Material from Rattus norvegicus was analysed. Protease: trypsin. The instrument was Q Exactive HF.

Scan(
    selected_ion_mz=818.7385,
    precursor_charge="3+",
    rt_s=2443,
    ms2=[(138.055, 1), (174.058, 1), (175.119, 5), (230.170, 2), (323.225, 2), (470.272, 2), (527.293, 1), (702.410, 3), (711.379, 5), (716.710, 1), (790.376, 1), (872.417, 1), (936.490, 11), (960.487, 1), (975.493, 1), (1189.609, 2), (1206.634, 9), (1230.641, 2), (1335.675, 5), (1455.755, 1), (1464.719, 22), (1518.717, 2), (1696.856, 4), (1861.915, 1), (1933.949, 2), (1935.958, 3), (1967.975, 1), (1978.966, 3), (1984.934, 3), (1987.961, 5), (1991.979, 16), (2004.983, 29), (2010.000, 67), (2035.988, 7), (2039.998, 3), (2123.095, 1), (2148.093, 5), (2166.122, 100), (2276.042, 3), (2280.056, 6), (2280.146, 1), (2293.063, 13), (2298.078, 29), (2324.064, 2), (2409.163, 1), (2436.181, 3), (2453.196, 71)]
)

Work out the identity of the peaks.
174.058 -> b1, 175.119 -> y1, 470.272 -> y4, 527.293 -> y5, 702.410 -> int(DPGK[+304.2071]), 711.379 -> y7, 790.376 -> y14++, 872.417 -> b12++, 936.490 -> y9, 1189.609 -> y11-NH3, 1206.634 -> y11, 1335.675 -> y12, 1464.719 -> y13, 1518.717 -> b10, 1984.934 -> b15, 2148.093 -> y17-H2O, 2166.122 -> y17

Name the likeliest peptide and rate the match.
[+42.0106]-MDPGK[+304.2071]DEENRPQPSGPPTR
Confidence in the match: confident